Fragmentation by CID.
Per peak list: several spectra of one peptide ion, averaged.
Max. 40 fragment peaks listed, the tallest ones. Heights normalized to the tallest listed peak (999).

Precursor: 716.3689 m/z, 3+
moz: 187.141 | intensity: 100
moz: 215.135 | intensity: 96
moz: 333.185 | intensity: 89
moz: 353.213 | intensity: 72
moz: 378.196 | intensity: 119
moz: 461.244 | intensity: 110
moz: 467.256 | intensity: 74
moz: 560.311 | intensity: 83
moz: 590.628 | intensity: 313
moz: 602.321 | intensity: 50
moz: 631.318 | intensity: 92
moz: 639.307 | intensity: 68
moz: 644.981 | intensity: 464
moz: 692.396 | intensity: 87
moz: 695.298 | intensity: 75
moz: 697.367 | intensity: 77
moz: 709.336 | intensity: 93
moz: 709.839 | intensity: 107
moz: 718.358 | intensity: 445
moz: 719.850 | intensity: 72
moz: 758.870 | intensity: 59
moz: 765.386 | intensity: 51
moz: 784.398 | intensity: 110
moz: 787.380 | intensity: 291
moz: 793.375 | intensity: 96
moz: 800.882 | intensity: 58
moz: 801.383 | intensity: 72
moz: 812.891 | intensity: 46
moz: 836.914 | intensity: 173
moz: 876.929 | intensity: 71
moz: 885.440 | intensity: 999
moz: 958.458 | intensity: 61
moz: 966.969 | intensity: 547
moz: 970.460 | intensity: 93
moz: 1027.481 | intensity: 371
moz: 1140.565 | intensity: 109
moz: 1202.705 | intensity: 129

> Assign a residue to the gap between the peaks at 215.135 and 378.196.
Taking the difference yields 163.061, in agreement with tyrosine (Y), residue mass 163.063.

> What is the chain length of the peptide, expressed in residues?
The peptide has 19 residues.

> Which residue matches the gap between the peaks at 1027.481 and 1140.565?
The residue mass of leucine or isoleucine (L/I) is 113.084, which matches the gap of 113.084.

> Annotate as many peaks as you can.
333.185,y2 +WK
461.244,y3 +Q
560.311,y4 +V
697.367,y5 +H
784.398,y6 +S
970.460,y8 +GE
1027.481,y9 +G
1140.565,y10 +L
709.336,y12 2+ +NY
758.870,y13 2+ +V
787.380,y14 2+ +G
836.914,y15 2+ +V
885.440,y16 2+ +P
590.628,y16 3+
966.969,y17 2+ +Y
644.981,y17 3+
215.135,b2 +TI
378.196,b3 +Y
876.929,y16-NH3 2+
958.458,y17-NH3 2+
187.141,a2
353.213,PVGV internal
467.256,PVGVN internal
709.839,y12 2+ isotope

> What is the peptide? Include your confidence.
1) TIYPVGVNYLGGESHVQWK 0.99